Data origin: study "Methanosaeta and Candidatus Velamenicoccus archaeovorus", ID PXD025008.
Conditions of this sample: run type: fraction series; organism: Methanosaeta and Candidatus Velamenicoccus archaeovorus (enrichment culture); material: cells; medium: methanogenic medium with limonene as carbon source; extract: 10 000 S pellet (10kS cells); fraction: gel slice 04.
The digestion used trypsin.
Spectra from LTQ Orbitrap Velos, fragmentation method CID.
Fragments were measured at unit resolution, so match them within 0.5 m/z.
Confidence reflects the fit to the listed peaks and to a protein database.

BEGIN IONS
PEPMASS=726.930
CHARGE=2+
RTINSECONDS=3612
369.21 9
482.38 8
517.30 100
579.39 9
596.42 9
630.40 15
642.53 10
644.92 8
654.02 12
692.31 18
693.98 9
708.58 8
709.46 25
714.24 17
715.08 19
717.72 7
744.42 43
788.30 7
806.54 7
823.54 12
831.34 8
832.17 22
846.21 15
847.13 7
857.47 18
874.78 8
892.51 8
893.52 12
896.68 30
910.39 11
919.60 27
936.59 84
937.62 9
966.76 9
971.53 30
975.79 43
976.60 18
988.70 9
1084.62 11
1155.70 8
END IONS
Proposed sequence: ALIALNINIPSGTR
ID confidence: secure, 99%
Calculated monoisotopic mass: 1451.8460 Da; Share of listed intensity explained: 57%; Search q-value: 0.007
Peak labels:
b4+	369.21
b5+	482.38
y5+	517.30
b6-NH3+	579.39
b6+	596.42
y6+	630.40
b7+	709.46
y7+	744.42
b8-NH3+	806.54
b8+	823.54
y8+	857.47
b9-NH3+	919.60
b9+	936.59
b9+ 13C	937.62
y9+	971.53
y10+	1084.62
y11+	1155.70